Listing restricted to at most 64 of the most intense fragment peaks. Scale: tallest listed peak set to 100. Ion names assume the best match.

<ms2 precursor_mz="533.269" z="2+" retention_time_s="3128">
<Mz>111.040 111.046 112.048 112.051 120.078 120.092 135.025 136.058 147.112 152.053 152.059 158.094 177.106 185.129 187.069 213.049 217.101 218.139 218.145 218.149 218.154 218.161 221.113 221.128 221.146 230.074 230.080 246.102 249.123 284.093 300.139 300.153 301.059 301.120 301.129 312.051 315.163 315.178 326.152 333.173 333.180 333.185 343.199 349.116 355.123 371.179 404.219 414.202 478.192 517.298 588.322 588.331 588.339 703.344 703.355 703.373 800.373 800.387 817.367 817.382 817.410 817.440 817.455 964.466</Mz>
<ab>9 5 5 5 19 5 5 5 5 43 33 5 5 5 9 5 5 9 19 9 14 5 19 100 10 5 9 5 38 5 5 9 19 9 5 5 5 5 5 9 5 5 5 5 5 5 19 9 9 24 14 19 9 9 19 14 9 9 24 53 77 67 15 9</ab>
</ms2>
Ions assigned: [(147.11, "y1 +K"), (218.15, "y2 +A"), (333.18, "y3 +D"), (404.22, "y4 +A"), (517.30, "y5 +L"), (588.34, "y6 +A"), (703.36, "y7 +D"), (817.41, "y8 +N"), (964.47, "y9 +F"), (249.12, "b2 +TF"), (478.19, "b4 +ND"), (315.16, "y3-H2O"), (800.37, "y8-NH3"), (221.13, "a2"), (300.15, "DAL internal"), (120.08, "imm. F")]
Top candidate: TFNDALADAK, 99%
Elemental formula: C46H72N12O17; Calculated monoisotopic mass: 1064.5138 Da; Bond coverage: 9 of 9

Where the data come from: Biological source: Chlamydomonas reinhardtii. The sample was digested using trypsin. Instrument for these spectra: TripleTOF 5600.